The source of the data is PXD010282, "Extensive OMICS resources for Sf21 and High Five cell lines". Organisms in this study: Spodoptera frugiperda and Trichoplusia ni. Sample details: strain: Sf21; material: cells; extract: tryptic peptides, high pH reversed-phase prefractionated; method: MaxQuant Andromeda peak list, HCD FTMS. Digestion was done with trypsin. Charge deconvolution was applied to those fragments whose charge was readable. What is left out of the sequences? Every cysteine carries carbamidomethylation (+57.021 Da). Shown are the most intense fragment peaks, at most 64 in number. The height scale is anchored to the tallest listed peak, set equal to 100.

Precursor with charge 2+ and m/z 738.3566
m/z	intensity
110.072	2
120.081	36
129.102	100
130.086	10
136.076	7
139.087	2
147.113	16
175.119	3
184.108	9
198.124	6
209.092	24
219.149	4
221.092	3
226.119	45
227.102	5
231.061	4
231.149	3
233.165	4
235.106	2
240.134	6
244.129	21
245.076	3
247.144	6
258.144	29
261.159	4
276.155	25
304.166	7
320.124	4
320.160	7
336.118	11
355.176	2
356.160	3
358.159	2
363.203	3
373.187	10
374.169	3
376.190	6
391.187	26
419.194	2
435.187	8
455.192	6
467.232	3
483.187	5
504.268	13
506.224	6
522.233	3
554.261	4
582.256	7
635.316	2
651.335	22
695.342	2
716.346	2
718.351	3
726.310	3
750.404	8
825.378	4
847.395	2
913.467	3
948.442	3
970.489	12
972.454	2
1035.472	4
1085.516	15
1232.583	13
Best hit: DKFDGYVFLDEK
Probability: 0.99
Formula: C69H98N14O22
Calculated monoisotopic mass: 1474.6980 Da
Error: +0.4 ppm
Share of listed intensity explained: 75%
Bonds covered: 8 of 11
Precursor neutral mass: 1474.699 Da
Marked peaks: 147.113 y1; 276.155 y2; 504.268 y4; 651.335 y5; 750.404 y6; 913.467 y7; 970.489 y8; 1232.583 y10; 244.129 b2; 506.224 b4; 726.310 b6; 825.378 b7; 972.454 b8; 129.102 y1-H2O; 130.086 y1-NH3; 258.144 y2-H2O; 226.119 b2-H2O; 227.102 b2-NH3; 373.187 b3-H2O; 374.169 b3-NH3; 363.203 a3; 219.149 int VF-CO; 221.092 int GY; 233.165 int FL-CO; 245.076 int DE; 247.144 int VF; 261.159 int FL; 320.124 int FDG; 320.160 int GYV; 336.118 int DGY; 358.159 int LDE; 376.190 int FLD; 435.187 int DGYV; 467.232 int GYVF; 483.187 int FDGY; 120.081 F immonium; 136.076 Y immonium